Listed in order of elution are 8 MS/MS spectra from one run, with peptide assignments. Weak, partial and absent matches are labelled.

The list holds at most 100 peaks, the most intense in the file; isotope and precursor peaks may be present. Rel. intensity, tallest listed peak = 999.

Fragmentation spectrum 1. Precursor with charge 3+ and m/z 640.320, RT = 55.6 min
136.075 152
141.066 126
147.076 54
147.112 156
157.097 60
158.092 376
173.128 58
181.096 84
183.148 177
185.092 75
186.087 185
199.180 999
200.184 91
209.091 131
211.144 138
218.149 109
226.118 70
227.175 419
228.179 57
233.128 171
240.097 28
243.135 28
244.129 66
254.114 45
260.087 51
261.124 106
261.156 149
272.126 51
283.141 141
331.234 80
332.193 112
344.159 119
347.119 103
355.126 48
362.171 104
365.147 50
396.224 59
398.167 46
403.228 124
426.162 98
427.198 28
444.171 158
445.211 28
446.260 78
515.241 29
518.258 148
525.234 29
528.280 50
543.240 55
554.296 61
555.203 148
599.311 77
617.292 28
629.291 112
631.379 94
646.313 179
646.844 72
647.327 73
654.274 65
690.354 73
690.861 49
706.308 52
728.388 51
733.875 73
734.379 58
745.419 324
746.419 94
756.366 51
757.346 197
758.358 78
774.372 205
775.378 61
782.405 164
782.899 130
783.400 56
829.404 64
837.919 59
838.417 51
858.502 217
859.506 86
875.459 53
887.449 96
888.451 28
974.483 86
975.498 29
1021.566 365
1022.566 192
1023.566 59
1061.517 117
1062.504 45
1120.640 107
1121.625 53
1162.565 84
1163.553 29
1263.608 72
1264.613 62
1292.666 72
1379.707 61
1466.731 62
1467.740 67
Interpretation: NAPLPYTTSSLQQDAANK (very strong)
Mods: none; Elemental formula: C82H131N23O30; Organism: Streptococcus mutans; Neutral mass: 1917.938 Da
What each peak is: imm. Y = 136.075 | y1 = 147.112 | a2 = 158.092 | b2 = 186.087 | y2-NH3 = 244.129 | y2 = 261.156 | b3 = 283.141 | y3 = 332.193 | internal-PYT-H2O = 344.159 | internal-PYT = 362.171 | b4 = 396.224 | y4 = 403.228 | y5 = 518.258 | y6-NH3 = 629.291 | y6 = 646.313 | y7-H2O = 756.366 | y7-NH3 = 757.346 | y7 = 774.372 | y7+i = 775.378 | y8 = 887.449 | y8+i = 888.451 | y9 = 974.483 | y10 = 1061.517 | y11 = 1162.565 | y12 = 1263.608 | y12+i = 1264.613

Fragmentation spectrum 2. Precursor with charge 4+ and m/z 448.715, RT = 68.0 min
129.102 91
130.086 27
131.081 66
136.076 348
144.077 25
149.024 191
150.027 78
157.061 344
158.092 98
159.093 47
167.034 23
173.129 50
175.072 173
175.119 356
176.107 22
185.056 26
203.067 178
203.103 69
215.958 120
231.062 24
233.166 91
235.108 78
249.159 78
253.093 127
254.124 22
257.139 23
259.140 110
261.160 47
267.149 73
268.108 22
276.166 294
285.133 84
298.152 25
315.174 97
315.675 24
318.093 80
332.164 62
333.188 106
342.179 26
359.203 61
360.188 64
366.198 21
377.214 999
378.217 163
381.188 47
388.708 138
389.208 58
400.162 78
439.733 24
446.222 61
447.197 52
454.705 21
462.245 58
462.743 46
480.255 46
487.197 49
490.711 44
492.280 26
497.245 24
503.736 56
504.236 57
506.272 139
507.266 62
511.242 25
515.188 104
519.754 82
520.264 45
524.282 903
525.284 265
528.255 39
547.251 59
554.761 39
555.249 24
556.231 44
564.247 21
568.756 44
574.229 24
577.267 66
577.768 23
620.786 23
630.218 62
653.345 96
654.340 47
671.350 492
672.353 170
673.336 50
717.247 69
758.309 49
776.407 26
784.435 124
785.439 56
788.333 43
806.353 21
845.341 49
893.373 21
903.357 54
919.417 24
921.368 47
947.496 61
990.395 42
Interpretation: SDDFHDKYLFFTTR (very strong)
Mods: none; Elemental formula: C83H114N20O25; Organism: Streptococcus mutans; Neutral mass: 1790.831 Da
What each peak is: imm. Y = 136.076 | y1-NH3 = 158.092 | a2 = 175.072 | y1 = 175.119 | b2-H2O = 185.056 | b2 = 203.067 | internal-TT = 203.103 | internal-DD = 231.062 | internal-LF-CO = 233.166 | internal-HD = 253.093 | internal-FH-CO = 257.139 | y2-NH3 = 259.140 | internal-LF = 261.160 | y2 = 276.166 | internal-FH = 285.133 | b3 = 318.093 | y8^3 = 359.203 | y3-NH3 = 360.188 | y3 = 377.214 | y3+i = 378.217 | internal-HDK = 381.188 | internal-DFH = 400.162 | y4-H2O = 506.272 | internal-DDFH = 515.188 | y4 = 524.282 | y4+i = 525.284 | internal-FHDK = 528.255 | y5-H2O = 653.345 | y5 = 671.350 | y5+i = 672.353 | b6 = 717.247 | y6 = 784.435 | y6+i = 785.439 | b7 = 845.341 | y7 = 947.496 | b8-H2O = 990.395

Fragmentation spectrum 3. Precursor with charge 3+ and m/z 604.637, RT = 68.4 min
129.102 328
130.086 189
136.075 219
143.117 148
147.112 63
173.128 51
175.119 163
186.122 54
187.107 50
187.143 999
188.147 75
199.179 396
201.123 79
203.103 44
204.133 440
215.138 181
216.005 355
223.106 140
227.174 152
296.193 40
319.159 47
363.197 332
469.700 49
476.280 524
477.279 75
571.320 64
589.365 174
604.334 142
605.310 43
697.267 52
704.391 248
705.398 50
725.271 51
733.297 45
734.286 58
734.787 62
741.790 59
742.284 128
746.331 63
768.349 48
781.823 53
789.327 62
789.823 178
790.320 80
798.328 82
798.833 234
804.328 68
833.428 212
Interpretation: ILSYTENGTEDIISTR (strong)
Mods: none; Elemental formula: C77H126N20O30; Organism: Streptococcus mutans; Neutral mass: 1810.889 Da
What each peak is: imm. Y = 136.075 | y1 = 175.119 | a2 = 199.179 | b2 = 227.174 | b3-H2O = 296.193 | y3 = 363.197 | y4 = 476.280 | y4+i = 477.279 | y5 = 589.365 | y6 = 704.391 | y6+i = 705.398 | y7 = 833.428

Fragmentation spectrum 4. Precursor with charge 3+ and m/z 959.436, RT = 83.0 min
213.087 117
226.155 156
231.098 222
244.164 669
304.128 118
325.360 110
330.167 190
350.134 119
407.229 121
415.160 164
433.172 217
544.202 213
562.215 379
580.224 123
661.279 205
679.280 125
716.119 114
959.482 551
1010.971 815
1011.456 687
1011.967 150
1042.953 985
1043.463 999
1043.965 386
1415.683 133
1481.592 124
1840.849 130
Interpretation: EGYTEVIPPYMVNHDSM[+15.9949]FGTGQYPK (moderate); or EGYTEVIPPYM[+15.9949]VNHDSMFGTGQYPK (very weak)
The peaks do not settle the modification site.
Organism: Streptococcus mutans; Neutral mass: 2875.286 Da
What each peak is (first sequence): internal-TE-H2O = 213.087 | y2-H2O = 226.155 | internal-TE = 231.098 | y2 = 244.164 | internal-TEV = 330.167 | b3 = 350.134 | y3 = 407.229 | b4-H2O = 433.172 | b5-H2O = 562.215 | b5 = 580.224 | b6-H2O = 661.279 | b6 = 679.280 | y18^2 = 1042.953 | y18^2+i = 1043.463 | y18^2+2i = 1043.965

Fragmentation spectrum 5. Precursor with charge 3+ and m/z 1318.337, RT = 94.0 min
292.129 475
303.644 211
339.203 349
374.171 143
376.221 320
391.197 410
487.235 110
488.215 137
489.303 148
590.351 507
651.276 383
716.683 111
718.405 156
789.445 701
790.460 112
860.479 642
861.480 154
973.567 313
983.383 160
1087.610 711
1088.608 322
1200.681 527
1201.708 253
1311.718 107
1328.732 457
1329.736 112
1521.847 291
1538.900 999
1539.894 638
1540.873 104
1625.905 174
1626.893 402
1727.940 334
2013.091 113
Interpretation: QYVNYM[+15.9949]NAQLGIHQTYNTATSPLQLNLAAQTIQTK (strong)
Mods: oxidation on M6; Elemental formula: C173H274N48O56S; Organism: Streptococcus mutans; Neutral mass: 3951.989 Da
What each peak is: b2 = 292.129 | internal-PLQ = 339.203 | b3-NH3 = 374.171 | y3 = 376.221 | b3 = 391.197 | b4-H2O = 487.235 | b4-NH3 = 488.215 | y4 = 489.303 | y5 = 590.351 | b5-NH3 = 651.276 | y6 = 718.405 | y7 = 789.445 | y8 = 860.479 | y8+i = 861.480 | y9 = 973.567 | b8-NH3 = 983.383 | y10 = 1087.610 | y10+i = 1088.608 | y11 = 1200.681 | y12-NH3 = 1311.718 | y14-NH3 = 1521.847 | y14 = 1538.900 | y14+i = 1539.894 | y15 = 1625.905 | y19 = 2013.091

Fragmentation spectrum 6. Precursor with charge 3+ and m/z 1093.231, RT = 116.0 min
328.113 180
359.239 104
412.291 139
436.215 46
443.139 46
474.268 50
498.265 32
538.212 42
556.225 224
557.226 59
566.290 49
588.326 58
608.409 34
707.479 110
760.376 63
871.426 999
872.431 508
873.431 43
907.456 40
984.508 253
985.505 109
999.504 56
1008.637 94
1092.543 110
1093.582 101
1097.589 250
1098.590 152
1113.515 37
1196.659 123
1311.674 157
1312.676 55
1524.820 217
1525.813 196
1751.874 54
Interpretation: none found
Neutral mass: 3276.671 Da
Part of the spectrum fits: KLGIPVVAMVDTNADPDDIDVIIPANDDAIR (3+), giving y3 = 359.239 | b4 = 412.291 | y4 = 474.268 | b6 = 608.409 | b7 = 707.479 | y8 = 871.426 | y9 = 984.508 | y10 = 1097.589 | y11 = 1196.659 | y16 = 1751.874

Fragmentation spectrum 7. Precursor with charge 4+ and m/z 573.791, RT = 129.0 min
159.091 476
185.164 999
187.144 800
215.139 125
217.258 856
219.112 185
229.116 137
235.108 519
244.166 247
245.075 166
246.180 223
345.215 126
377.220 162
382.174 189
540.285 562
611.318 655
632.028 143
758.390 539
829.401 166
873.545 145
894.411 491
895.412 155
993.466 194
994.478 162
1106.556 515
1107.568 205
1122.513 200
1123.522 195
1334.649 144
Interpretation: VIC[+57.0215]GSHPLELLDEAFAYMVK (strong)
Mods: carbamidomethylation on C3; Elemental formula: C104H162N24O30S2; Organism: Streptococcus mutans; Neutral mass: 2291.135 Da
What each peak is: a2 = 185.164 | internal-AF = 219.112 | internal-LD = 229.116 | internal-AY = 235.108 | internal-DE = 245.075 | y2 = 246.180 | y3 = 377.220 | internal-FAY = 382.174 | y4 = 540.285 | y5 = 611.318 | y6 = 758.390 | b9 = 993.466 | b9+i = 994.478 | b10 = 1106.556 | b10+i = 1107.568 | b12 = 1334.649

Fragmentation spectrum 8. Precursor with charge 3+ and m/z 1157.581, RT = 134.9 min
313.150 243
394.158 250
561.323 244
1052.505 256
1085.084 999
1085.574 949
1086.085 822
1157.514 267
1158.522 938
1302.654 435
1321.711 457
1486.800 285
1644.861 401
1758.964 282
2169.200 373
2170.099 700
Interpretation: TEYSFDSGSTNLPSQVLSAALNLDKDGVSDVIK (weak)
Neutral mass: 3469.721 Da
What each peak is: internal-PSQ = 313.150 | b3 = 394.158 | y5 = 561.323 | y21^2 = 1085.084 | y14 = 1486.800 | y16 = 1644.861

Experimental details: Sample: Streptococcus mutans serotype C. Proteolytic enzyme: trypsin. Which instrument? Q Exactive HF.